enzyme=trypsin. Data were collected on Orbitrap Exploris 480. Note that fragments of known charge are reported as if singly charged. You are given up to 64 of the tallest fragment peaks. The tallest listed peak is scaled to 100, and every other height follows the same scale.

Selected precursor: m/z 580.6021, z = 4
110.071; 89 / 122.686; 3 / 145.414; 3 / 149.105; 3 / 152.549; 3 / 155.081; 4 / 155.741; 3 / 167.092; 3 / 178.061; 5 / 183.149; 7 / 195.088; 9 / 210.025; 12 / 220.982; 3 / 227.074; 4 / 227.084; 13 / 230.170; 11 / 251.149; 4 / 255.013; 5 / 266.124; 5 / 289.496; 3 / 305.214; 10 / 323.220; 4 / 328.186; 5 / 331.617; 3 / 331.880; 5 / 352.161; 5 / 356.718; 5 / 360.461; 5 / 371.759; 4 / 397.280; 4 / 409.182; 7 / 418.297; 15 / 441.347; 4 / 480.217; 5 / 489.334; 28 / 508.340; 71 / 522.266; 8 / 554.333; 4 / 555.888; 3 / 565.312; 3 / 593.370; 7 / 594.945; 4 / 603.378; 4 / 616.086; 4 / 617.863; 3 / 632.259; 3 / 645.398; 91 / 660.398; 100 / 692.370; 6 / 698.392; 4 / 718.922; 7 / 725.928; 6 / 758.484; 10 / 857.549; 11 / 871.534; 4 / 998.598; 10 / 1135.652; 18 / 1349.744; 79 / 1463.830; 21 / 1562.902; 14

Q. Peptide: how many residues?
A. Number of residues: 17.

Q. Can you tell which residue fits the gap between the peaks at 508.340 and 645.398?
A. They sit 137.058 apart, and that matches histidine (H) (residue mass 137.059).

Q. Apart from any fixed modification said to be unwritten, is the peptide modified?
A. Yes, the peptide carries a TMTpro tag on the N-terminus and a TMTpro tag on K17.

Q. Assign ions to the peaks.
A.
110.071 H immonium
155.081 internal GP
167.092 internal HG-CO
195.088 internal HG
251.149 internal LH
305.214 whole tag
352.161 internal DHV
409.182 internal DHVG
418.297 b1
489.334 b2
508.340 y2
603.378 b3
645.398 y3
660.398 b4
758.484 y4
857.549 y5
1349.744 b11

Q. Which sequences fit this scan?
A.
1. [+304.2071]-IANGPLADHVGIVLHGK[+304.2071]: firm